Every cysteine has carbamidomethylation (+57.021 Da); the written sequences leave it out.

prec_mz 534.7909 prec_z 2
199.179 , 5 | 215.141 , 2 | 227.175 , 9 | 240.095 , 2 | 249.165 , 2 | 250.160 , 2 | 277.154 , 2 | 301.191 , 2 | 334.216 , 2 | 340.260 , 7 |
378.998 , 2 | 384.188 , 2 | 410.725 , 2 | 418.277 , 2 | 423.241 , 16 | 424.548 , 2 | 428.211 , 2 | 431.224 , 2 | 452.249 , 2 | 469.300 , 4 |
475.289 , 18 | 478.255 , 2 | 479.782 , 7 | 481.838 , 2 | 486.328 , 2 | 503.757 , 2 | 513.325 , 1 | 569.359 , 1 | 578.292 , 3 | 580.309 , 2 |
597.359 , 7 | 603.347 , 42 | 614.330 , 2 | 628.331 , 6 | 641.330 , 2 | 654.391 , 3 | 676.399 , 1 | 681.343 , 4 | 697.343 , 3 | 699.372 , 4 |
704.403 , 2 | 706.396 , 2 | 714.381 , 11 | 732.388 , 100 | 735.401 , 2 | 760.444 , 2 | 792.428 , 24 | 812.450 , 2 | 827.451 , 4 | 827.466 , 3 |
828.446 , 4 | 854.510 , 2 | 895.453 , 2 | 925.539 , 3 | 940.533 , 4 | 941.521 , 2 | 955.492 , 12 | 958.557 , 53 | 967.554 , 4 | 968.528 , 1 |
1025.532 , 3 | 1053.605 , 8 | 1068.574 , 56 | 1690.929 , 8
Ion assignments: 578.292 = y5; 792.428 = y6 +K[hydroxyisobutyryl]; 955.492 = y7 +Y; 478.255 = y7²⁺; 277.154 = b2 +IY; 704.403 = b5 +K[hydroxyisobutyryl]NV; 249.165 = a2; 676.399 = a5; 1068.574 = precursor
First choice: IYK[hydroxyisobutyryl]NVMSK (0.35)

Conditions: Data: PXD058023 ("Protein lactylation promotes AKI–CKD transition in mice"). organism=Mus musculus. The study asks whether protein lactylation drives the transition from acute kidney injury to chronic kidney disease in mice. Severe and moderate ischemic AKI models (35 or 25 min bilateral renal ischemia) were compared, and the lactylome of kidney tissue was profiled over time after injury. Experimental condition: material: kidney. The protease used was trypsin. Mass spectrometer: timsTOF Pro. Multiply charged fragments may be listed at their singly charged m/z, since the data were charge-deconvoluted.